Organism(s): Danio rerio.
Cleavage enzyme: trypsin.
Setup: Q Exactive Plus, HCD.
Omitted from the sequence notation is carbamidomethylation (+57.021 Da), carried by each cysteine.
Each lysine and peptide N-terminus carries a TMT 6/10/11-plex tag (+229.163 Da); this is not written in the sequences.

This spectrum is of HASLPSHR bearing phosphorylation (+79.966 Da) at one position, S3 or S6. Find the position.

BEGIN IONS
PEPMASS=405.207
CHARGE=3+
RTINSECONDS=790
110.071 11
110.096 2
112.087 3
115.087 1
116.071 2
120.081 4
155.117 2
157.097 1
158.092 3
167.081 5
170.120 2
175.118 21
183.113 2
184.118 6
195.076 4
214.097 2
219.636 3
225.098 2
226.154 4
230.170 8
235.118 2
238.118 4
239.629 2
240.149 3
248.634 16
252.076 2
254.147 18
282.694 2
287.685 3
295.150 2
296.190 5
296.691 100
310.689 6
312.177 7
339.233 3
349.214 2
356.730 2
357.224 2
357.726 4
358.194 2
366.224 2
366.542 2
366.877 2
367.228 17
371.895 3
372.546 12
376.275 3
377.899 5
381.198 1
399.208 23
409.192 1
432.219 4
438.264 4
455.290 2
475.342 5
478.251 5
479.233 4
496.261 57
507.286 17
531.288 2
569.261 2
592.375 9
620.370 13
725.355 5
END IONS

The signal assigned to y4 2+ at 248.634 and y4 at 496.261 is compatible with S3 and not with S6. The residue carrying it is S3: HAS[Phospho]LPSHR.

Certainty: 0.99
Annotated peaks: 496.261 (y4); 399.208 (y3); 175.118 (y1); 254.147 (b3-H3PO4 2+); 367.228 (b1); 507.286 (b3-H3PO4); 248.634 (y4 2+); 620.370 (b4-H3PO4); 372.546 (prec-H3PO4 3+); 110.071 (imm H); 230.170 (tag ion); 312.177 (y2); 310.689 (b4-H3PO4 2+); 184.118 (b1 2+); 478.251 (y4-H2O); 438.264 (b2); 479.233 (y4-NH3); 339.233 (a1); 112.087 (imm R-NH3); 219.636 (b2 2+); 158.092 (y1-NH3); 295.150 (y2-NH3); 225.098 (int. SH); 239.629 (y4-H2O 2+); 381.198 (y3-H2O)